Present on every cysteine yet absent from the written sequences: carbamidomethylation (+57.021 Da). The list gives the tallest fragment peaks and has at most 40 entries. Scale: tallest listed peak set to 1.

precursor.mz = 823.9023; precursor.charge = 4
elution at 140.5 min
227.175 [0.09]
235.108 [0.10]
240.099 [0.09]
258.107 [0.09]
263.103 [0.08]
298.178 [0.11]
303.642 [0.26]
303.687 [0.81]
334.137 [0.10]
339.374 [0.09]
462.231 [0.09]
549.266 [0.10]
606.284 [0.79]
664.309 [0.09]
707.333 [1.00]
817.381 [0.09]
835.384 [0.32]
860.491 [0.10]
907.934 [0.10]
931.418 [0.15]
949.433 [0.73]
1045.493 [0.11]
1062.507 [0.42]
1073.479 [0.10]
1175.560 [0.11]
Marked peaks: 707.33: y7; 606.28: y6; 949.43: y9; 1062.51: y10; 835.38: y8; 303.64: y6^2; 931.42: y9-18; 1045.49: y10-17; 298.18: int SPI; 334.14: int ADF; 235.11: int FS; 549.27: y5; 240.10: int EQ-18; 817.38: y8-18; 227.18: int LL; 462.23: y4; 258.11: int EQ; 263.10: int DF
Shortlist:
* GTSPIAFQQYFSSEQLADFLLNQTGSTADR	60%

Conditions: Organism(s): Streptococcus mutans serotype C. The sample: material: cytoplasmic membrane; medium: Terleckyj defined medium; genotype: wild type. The sample was digested using trypsin. Acquired on Q Exactive HF.